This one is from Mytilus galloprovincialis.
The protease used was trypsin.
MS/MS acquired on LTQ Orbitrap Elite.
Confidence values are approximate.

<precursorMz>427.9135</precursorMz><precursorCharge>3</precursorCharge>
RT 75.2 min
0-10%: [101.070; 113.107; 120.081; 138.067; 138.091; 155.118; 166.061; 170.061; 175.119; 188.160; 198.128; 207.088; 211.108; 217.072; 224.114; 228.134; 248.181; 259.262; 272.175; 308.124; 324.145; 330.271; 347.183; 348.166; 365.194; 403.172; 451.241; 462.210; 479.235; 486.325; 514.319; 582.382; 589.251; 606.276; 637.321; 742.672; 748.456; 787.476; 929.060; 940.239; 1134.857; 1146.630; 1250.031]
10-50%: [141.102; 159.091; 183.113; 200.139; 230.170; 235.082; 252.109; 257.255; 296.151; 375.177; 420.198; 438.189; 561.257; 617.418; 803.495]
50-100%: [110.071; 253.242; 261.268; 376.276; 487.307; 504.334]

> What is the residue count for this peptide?
It has 8 residues.

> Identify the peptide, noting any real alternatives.
  NLNHWIQK[TMT6plex], very high

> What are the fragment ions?
101.07 = Imm-Q; 110.07 = Imm-H; 159.09 = Imm-W; 200.14 = a2; 211.11 = b2-NH3; 224.11 = int(NH-CO); 228.13 = b2; 230.17 = intact tag; 252.11 = int(NH); 296.15 = int(HW-CO); 324.15 = int(HW); 365.19 = int(LNH); 376.28 = y1; 438.19 = int(NHW); 451.24 = a4; 462.21 = b4-NH3; 479.24 = b4; 486.33 = y2-H2O; 487.31 = y2-NH3; 504.33 = y2; 617.42 = y3; 803.50 = y4